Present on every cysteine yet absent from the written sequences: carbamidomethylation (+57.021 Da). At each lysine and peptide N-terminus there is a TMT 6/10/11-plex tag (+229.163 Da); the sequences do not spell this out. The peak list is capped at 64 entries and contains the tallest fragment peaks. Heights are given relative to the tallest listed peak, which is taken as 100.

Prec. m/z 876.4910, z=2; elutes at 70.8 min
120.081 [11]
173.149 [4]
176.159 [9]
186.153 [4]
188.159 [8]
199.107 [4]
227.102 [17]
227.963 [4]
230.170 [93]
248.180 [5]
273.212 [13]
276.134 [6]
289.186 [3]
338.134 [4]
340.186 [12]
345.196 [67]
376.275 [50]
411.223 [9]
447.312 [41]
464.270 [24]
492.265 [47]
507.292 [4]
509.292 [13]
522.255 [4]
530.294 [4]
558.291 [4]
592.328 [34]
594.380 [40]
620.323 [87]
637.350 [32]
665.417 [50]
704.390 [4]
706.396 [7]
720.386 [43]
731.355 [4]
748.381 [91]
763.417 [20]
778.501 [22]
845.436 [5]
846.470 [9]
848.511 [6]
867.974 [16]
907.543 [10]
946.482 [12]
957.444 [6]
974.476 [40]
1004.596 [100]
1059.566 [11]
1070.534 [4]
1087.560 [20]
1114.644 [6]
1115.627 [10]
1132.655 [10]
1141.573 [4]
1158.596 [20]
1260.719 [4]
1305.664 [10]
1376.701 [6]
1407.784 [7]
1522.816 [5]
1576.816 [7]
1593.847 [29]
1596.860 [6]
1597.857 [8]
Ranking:
- DFQQPEIAFAK: 99%
Modified residues: only the fixed ones | Formula: C76[13C]8H128N16[15N]2O22 | Error: +0.8 ppm | Cleavages seen: 10 of 10 | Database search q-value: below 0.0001 | Protein match: EG:8D8.1 protein (fs(1)N, O76904) | Protein positions: 1398-1408 | Species: Drosophila melanogaster | Order taken from the database: none
Interpreted peaks: y1 +K at 376.275; y2 +A at 447.312; y3 +F at 594.380; y4 +A at 665.417; y5 +I at 778.501; y6 +E at 907.543; y7 +P at 1004.596; y8 +Q at 1132.655; y9 +Q at 1260.719; y10 +F at 1407.784; y10^2 at 704.390; b1 +D at 345.196; b2 +F at 492.265; b3 +Q at 620.323; b4 +Q at 748.381; b5 +P at 845.436; b6 +E at 974.476; b7 +I at 1087.560; b8 +A at 1158.596; b9 +F at 1305.664; b10 +A at 1376.701; y8-H2O at 1114.644; y8-NH3 at 1115.627; b4-NH3 at 731.355; b6-NH3 at 957.444; b7-NH3 at 1070.534; b8-NH3 at 1141.573; a2 at 464.270; a3 at 592.328; a4 at 720.386; a6 at 946.482; a7 at 1059.566; prec-NH3^2 at 867.974; internal PE-CO at 199.107; internal PE at 227.102; internal FQ at 276.134; internal PEI at 340.186; internal PEIA at 411.223; internal PEIAF at 558.291; immonium F at 120.081; cleaved tag at 230.170

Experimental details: The sample analysed here came from Drosophila melanogaster. 18-24 h embryos lysed in NP40 buffer; anti-HA magnetic bead IP; methanol/chloroform precipitation, trypsin digestion, TMT10plex labelling, pooled; MudPIT (C18/SCX) nanoLC-MS/MS with data-dependent HCD on Orbitrap. Sample conditions: material: embryos; time: 18-24 h after egg laying; extract: anti-HA immunoprecipitation; mixed conditions: BRWD3-HA IP and Oregon-R control IP, 3 replicates each. Enzyme: trypsin. Data were collected with HCD fragmentation on Orbitrap Fusion.